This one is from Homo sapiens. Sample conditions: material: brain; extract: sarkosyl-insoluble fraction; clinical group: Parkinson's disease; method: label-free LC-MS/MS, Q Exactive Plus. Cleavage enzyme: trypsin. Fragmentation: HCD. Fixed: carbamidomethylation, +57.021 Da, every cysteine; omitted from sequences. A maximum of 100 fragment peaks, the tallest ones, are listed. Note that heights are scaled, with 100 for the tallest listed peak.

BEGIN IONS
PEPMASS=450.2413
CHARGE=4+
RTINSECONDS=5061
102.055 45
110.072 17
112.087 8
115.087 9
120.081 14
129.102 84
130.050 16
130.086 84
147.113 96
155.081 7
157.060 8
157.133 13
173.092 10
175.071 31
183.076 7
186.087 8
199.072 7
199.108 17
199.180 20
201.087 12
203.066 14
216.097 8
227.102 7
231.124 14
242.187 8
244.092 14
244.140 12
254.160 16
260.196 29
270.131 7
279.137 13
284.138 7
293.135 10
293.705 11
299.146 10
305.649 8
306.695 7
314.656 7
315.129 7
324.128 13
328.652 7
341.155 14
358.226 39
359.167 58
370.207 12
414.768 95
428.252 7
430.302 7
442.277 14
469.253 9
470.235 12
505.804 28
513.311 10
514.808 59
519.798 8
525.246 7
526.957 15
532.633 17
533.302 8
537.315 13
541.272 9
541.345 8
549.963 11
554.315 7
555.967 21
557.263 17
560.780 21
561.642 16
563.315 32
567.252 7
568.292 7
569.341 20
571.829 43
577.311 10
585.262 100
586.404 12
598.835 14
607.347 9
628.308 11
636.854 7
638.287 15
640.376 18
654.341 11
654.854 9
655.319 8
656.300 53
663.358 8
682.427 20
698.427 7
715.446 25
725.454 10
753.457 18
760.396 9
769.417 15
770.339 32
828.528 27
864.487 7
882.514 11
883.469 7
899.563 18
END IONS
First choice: N(+0.98)SRPEANEALERGLLK
How sure: very strong
Next best: none
Calculated mass: 1796.9381 Da
Bonds covered: 13 of 15
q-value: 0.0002
From protein: Chloride intracellular channel protein 4 (CLIC4, Q9Y696)
Location: 131-146
Stretches of unproven order: P4-E5, G13-L14
Peaks accounted for: y1 (147.113); y2 (260.196); y4 (430.302); y5 (586.404); y5²⁺ (293.705); y6 (715.446); y6²⁺ (358.226); y7 (828.528); y7²⁺ (414.768); y8 (899.563); y9²⁺ (514.808); y10²⁺ (571.829); y11²⁺ (607.347); y14³⁺ (532.633); y15³⁺ (561.642); b2 (203.066); b3 (359.167); b5 (585.262); b5²⁺ (293.135); b6 (656.300); b6²⁺ (328.652); b7 (770.339); y1-H2O (129.102); y1-NH3 (130.086); y2-H2O (242.187); y9-H2O²⁺ (505.804); y10-NH3²⁺ (563.315); y11-NH3²⁺ (598.835); y12-NH3²⁺ (663.358); b3-H2O (341.155); b5-H2O (567.252); b6-H2O (638.287); a2 (175.071); a5 (557.263); a6 (628.308); int. EA-CO (173.092); int. EA-H2O (183.076); int. AN (186.087); int. PE-CO (199.108); int. EA (201.087); int. NE-CO (216.097); int. PE (227.102); int. NE (244.092); int. SR (244.140); int. RP (254.160); int. EAN (315.129); int. SRPE (470.235); immonium E (102.055); immonium R-NH3 (112.087)